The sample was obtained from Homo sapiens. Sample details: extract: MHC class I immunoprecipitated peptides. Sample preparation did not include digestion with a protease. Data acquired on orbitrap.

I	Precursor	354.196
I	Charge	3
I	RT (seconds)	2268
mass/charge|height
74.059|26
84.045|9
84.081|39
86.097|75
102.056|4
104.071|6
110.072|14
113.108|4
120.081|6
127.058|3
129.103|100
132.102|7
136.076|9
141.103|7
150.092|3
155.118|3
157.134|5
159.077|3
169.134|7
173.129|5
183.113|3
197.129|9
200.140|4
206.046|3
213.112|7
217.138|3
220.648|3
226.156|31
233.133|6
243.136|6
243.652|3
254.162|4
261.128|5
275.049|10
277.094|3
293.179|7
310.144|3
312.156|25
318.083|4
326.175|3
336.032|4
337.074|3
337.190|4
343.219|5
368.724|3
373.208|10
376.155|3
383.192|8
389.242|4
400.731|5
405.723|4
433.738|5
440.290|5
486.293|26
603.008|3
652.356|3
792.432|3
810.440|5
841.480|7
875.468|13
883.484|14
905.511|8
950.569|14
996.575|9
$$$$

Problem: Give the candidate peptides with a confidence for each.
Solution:
1) M[+15.9949]LDAKPKEI, confident

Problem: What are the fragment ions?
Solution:
y_1: 132.10
y_3: 389.24
y_4: 486.29
y_4 2+: 243.65
y_6 2+: 343.22
y_7 2+: 400.73
b_2: 261.13
b_3: 376.16
y_2-H2O: 243.14
b_2-CH4SO: 197.13
b_3-CH4SO: 312.16
b_4-CH4SO: 383.19
a_2: 233.13
imm E-H2O: 84.05
imm K-NH3: 84.08
imm L/I: 86.10
imm E: 102.06

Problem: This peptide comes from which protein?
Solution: Ubiquitin carboxyl-terminal hydrolase MINDY-2 (MINDY2, Q8NBR6), residues 303 to 311.

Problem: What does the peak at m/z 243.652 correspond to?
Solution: m/z 243.652 is due to y_4 2+, that is, the last 4 residues (PKEI), charge 2+.

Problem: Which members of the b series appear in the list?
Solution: b2 and b3.

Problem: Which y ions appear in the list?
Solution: y1, y3, y4, y6 and y7.